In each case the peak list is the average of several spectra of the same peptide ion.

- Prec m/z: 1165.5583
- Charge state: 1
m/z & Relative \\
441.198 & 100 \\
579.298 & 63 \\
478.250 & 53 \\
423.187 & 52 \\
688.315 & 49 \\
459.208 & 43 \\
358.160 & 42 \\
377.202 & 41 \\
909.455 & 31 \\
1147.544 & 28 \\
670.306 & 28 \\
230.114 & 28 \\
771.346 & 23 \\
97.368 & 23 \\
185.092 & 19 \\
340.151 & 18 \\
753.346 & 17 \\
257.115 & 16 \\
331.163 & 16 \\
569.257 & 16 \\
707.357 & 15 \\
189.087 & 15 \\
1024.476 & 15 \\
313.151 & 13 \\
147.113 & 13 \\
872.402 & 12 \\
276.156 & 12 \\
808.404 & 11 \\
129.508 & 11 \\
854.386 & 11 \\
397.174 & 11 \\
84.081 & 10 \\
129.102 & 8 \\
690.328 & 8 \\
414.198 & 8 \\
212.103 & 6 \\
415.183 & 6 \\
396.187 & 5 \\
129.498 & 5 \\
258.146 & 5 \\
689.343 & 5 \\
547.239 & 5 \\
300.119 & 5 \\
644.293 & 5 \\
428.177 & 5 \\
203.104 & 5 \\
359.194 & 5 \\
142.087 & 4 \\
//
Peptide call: (+42.01)-VDTTQTTTEK (99%)
Backbone bonds with an ion: 9 of 9
Fragment ions: imm. K-NH3 at 84.081, y1-H2O at 129.102, b1 at 142.087, y1 at 147.113, int TT-H2O at 185.092, int TT at 203.104, int TQ-H2O at 212.103, int TQ at 230.114, b2 at 257.115, y2-H2O at 258.146, y2 at 276.156, int TTQ-H2O at 313.151, int TTQ at 331.163, b3 at 358.160, y3-H2O at 359.194, y3 at 377.202, b4 at 459.208, y4 at 478.250, b5-H2O at 569.257, y5 at 579.298, b6-H2O at 670.306, b6 at 688.315, y6-H2O at 689.343, y6-NH3 at 690.328, y6 at 707.357, b7-H2O at 771.346, y7 at 808.404, b8-H2O at 872.402, y8 at 909.455, y9 at 1024.476, p-H2O at 1147.544

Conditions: Species of origin: Escherichia coli. The technique used to fragment the peptides was HCD.